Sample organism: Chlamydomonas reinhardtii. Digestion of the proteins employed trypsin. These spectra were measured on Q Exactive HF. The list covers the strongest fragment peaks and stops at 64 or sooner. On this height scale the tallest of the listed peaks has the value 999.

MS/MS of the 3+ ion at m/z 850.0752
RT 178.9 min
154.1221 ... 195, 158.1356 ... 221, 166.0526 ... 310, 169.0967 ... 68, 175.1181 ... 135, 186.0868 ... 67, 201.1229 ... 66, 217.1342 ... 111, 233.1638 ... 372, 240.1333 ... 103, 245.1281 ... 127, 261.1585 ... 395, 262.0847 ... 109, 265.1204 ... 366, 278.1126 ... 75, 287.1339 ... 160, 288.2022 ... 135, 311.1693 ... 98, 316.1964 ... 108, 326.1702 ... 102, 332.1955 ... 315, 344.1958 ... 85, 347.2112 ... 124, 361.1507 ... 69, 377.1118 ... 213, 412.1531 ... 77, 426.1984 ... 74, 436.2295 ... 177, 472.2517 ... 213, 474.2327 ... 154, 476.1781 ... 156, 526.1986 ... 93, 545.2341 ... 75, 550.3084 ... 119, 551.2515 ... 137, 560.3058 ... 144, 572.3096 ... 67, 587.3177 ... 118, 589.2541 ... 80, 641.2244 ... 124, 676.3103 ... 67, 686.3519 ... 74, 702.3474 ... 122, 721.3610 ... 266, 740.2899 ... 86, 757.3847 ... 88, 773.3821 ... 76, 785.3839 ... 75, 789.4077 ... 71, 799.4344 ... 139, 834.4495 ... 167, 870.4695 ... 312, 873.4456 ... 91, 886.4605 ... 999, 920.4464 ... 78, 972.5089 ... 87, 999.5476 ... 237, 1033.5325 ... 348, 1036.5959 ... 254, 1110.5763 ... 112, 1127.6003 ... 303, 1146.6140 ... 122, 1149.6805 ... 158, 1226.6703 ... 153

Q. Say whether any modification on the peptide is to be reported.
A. Yes, list oxidation on M22 and oxidation on M24.

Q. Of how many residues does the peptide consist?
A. Length: 24 residues.

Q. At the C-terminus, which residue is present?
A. Methionine, symbol M.

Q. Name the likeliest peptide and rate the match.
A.
1. FLALDPAAAYITGQVYNVDGGM[Oxidation]VM[Oxidation], 0.99

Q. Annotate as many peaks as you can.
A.
261.1585,b_2
233.1638,a_2
265.1204,y_2
1033.5325,b_10
332.1955,b_3
870.4695,b_9
166.0526,y_1
377.1118,int. DGGM[Oxidation]
287.1339,int. TGQ
474.2327,int. PAAAY
560.3058,b_5
799.4344,b_8
641.2244,y_6
1146.6140,b_11
587.3177,int. PAAAYI
262.0847,int. GGM[Oxidation]
240.1333,int. PAA
326.1702,int. LDP
311.1693,int. PAAA
526.1986,y_5
740.2899,y_7
412.1531,y_3
361.1507,int. GGM[Oxidation]V
201.1229,y_2-CH4SO

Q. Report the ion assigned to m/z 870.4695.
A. Peak m/z 870.4695 -> b_9: the first 9 residues (FLALDPAAA), charge 1+.

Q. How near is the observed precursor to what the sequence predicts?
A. The m/z should be 850.0748 in theory, so the error is +0.5 ppm.

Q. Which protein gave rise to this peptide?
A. 3-oxoacyl-[acyl-carrier-protein] reductase (CHLRE_03g172000v5, Q84X75), residues 299 to 322.

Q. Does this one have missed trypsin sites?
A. Zero missed sites.